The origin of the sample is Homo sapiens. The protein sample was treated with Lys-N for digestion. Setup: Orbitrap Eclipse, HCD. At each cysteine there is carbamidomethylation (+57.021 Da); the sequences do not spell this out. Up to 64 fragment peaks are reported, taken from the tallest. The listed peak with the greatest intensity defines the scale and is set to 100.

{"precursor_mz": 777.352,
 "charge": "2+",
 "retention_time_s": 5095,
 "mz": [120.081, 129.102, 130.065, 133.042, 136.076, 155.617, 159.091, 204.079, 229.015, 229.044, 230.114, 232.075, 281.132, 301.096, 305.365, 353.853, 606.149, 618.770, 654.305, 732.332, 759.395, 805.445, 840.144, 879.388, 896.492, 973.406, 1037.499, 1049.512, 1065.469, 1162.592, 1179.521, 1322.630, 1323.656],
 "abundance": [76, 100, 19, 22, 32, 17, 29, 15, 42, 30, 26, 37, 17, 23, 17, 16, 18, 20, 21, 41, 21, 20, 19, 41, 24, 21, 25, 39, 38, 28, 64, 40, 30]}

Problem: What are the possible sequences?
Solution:
  ACCIARFWNQLD, probability 0.99

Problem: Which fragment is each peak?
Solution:
- y8, 1049.512
- y9, 1162.592
- y10, 1322.630
- b2, 232.075
- b6, 732.332
- b7, 879.388
- b8, 1065.469
- b9, 1179.521
- b10²⁺, 654.305
- a2, 204.079
- imm. F, 120.081
- imm. C(cam), 133.042
- imm. W, 159.091

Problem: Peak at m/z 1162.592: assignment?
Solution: Assignment for m/z 1162.592: y9, i.e. the last 9 residues (IARFWNQLD), charge 1+.

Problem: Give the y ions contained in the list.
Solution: y8, y9 and y10.

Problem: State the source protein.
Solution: Microtubule-associated protein 6 (MAP6, Q96JE9), residues 9 to 20.